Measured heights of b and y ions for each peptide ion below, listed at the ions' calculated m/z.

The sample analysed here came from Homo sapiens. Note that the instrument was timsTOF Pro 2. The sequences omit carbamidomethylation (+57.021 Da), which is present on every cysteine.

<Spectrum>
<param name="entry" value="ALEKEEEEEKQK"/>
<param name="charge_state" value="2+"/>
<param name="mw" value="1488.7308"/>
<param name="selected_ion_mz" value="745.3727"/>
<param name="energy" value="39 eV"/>
<mzs>1305.617 1215.574 1048.479 958.436 919.437 829.394 571.309</mzs>
<intensities>37 42 34 100 35 50 45</intensities>
<ion>"y(10)" "b(10)" "y(8)" "b(8)" "y(7)" "b(7)" "b(5)"</ion>
</Spectrum>

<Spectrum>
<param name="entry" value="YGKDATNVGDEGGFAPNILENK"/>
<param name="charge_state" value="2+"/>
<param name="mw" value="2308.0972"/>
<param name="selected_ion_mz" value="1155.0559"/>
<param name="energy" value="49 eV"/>
<mzs>1579.702 1482.650 1411.612 1288.653 1150.501 906.432 898.499 849.410 827.462 750.342 636.299 616.366 535.251</mzs>
<intensities>65 72 73 31 61 81 75 80 53 57 97 97 100</intensities>
<ion>"b(16)" "b(15)" "b(14)" "y(12)" "b(11)" "b(9)" "y(8)" "b(8)" "y(7)" "b(7)" "b(6)" "y(5)" "b(5)"</ion>
</Spectrum>

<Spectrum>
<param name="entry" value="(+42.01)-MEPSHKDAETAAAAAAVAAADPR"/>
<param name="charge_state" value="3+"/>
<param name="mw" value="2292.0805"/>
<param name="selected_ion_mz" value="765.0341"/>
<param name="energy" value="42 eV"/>
<mzs>1452.642 1310.568 1239.531 1226.649 1168.494 1125.601 1067.446 1054.564 1011.465 983.527 938.404 912.490 867.367 847.396 841.453 835.429 797.862 771.381 770.416 762.343 726.825 699.378 691.306 678.349 655.788 624.245 620.269 600.310 529.273 458.236 272.172</mzs>
<intensities>35 48 47 38 38 19 48 45 41 32 57 60 32 77 61 38 77 40 66 94 85 82 100 85 78 35 55 65 48 82 82</intensities>
<ion>"b(14)" "b(12)" "b(11)" "y(14)" "b(10)" "y(13)" "b(9)" "y(12)" "b(21)++" "y(11)" "b(8)" "y(10)" "b(7)" "b(17)++" "y(9)" "y(18)++" "b(16)++" "y(17)++" "y(8)" "b(15)++" "b(14)++" "y(7)" "b(13)++" "y(15)++" "b(12)++" "b(5)" "b(11)++" "y(6)" "y(5)" "y(4)" "y(2)"</ion>
</Spectrum>

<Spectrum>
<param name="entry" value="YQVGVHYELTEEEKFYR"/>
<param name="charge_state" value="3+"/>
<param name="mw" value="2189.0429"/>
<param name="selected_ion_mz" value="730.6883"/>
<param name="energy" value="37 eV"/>
<mzs>1577.712 1506.711 1448.669 1343.648 1101.521 1089.536 1013.997 1000.473 976.452 949.968 900.434 871.431 847.410 822.389 753.859 742.388 684.346 672.328 660.317 613.346 607.806 551.264 547.287 485.251 424.208 391.198 342.677 338.182 307.176 292.129</mzs>
<intensities>13 23 17 27 24 30 5 24 27 100 68 35 13 79 41 31 40 23 56 30 40 64 42 58 77 37 43 48 73 39</intensities>
<ion>"b(13)" "y(11)" "b(12)" "y(10)" "y(8)" "b(9)" "y(16)++" "y(7)" "b(8)" "y(15)++" "y(14)++" "y(6)" "b(7)" "y(12)++" "y(11)++" "y(5)" "b(6)" "y(10)++" "b(11)++" "y(4)" "y(9)++" "y(8)++" "b(5)" "y(3)" "b(7)++" "b(3)" "b(6)++" "y(2)" "y(4)++" "b(2)"</ion>
</Spectrum>

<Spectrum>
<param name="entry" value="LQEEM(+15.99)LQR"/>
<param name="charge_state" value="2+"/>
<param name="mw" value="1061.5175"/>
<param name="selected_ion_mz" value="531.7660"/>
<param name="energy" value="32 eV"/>
<mzs>949.441 888.413 821.382 760.355 692.340 647.271 563.297 500.235 416.262 371.193 303.178 242.150</mzs>
<intensities>16 4 100 8 35 4 18 6 24 7 11 14</intensities>
<ion>"y(7)" "b(7)" "y(6)" "b(6)" "y(5)" "b(5)" "y(4)" "b(4)" "y(3)" "b(3)" "y(2)" "b(2)"</ion>
</Spectrum>

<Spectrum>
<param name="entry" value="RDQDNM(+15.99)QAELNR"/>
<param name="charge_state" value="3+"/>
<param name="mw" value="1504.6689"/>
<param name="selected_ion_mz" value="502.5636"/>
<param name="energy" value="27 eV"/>
<mzs>975.395 904.358 877.420 776.299 730.384 629.264 602.326 531.289 515.221 496.235 452.683 439.213 402.246 388.653 365.696 272.135</mzs>
<intensities>20 3 17 17 16 44 100 55 32 39 31 26 27 39 44 43</intensities>
<ion>"b(8)" "b(7)" "y(7)" "b(6)" "y(6)" "b(5)" "y(5)" "y(4)" "b(4)" "y(8)++" "b(7)++" "y(7)++" "y(3)" "b(6)++" "y(6)++" "b(2)"</ion>
</Spectrum>

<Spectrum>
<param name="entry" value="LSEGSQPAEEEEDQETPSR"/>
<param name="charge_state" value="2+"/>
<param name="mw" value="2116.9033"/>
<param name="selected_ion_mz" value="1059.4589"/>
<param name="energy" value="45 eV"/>
<mzs>1516.640 1401.565 1219.507 1028.453 961.422 832.380 602.278 359.204</mzs>
<intensities>48 46 68 49 100 67 80 47</intensities>
<ion>"y(13)" "b(13)" "y(10)" "b(10)" "y(8)" "y(7)" "b(6)" "y(3)"</ion>
</Spectrum>

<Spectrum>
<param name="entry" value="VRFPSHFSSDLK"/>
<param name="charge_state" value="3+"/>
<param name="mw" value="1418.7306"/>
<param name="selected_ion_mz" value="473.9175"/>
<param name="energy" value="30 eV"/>
<mzs>1160.548 1017.500 871.457 833.415 724.389 696.356 637.320 587.330 580.778 549.288 479.748 436.232 403.245 375.224 362.698 260.197</mzs>
<intensities>16 47 52 44 83 20 33 43 65 48 75 90 45 81 70 100</intensities>
<ion>"b(10)" "y(9)" "b(7)" "y(7)" "b(6)" "y(6)" "b(11)++" "b(5)" "b(10)++" "y(5)" "b(8)++" "b(7)++" "b(3)" "y(3)" "b(6)++" "y(2)"</ion>
</Spectrum>

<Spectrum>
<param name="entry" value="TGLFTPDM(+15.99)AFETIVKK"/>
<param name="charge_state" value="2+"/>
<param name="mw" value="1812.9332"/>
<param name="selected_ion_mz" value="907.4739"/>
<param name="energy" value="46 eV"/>
<mzs>1395.719 1327.588 1294.671 1197.618 935.556 732.356 717.451 617.329 588.408 520.277 419.229 275.208 272.160</mzs>
<intensities>49 9 98 46 100 62 51 23 39 69 44 91 81</intensities>
<ion>"y(12)" "b(12)" "y(11)" "y(10)" "y(8)" "b(7)" "y(6)" "b(6)" "y(5)" "b(5)" "b(4)" "y(2)" "b(3)"</ion>
</Spectrum>

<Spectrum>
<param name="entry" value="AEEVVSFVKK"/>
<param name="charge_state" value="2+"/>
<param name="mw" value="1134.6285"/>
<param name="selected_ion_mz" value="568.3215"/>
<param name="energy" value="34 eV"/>
<mzs>1064.599 935.556 861.435 806.513 762.367 707.445 608.377 528.266 521.345 429.198 374.276 330.130 275.208</mzs>
<intensities>42 48 12 100 17 98 53 32 64 64 36 62 59</intensities>
<ion>"y(9)" "y(8)" "b(8)" "y(7)" "b(7)" "y(6)" "y(5)" "b(5)" "y(4)" "b(4)" "y(3)" "b(3)" "y(2)"</ion>
</Spectrum>

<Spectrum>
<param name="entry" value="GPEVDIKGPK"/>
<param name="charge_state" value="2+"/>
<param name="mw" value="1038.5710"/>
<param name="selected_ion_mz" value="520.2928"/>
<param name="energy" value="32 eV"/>
<mzs>885.504 756.461 657.393 542.366 429.282 383.193 301.187</mzs>
<intensities>65 69 52 45 35 100 42</intensities>
<ion>"y(8)" "y(7)" "y(6)" "y(5)" "y(4)" "b(4)" "y(3)"</ion>
</Spectrum>

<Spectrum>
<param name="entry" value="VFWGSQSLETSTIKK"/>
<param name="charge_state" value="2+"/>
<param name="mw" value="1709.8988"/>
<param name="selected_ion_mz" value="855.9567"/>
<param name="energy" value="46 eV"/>
<mzs>1278.690 1221.668 806.462 677.419 577.277 490.245</mzs>
<intensities>59 58 43 43 100 43</intensities>
<ion>"y(12)" "y(11)" "y(7)" "y(6)" "b(5)" "b(4)"</ion>
</Spectrum>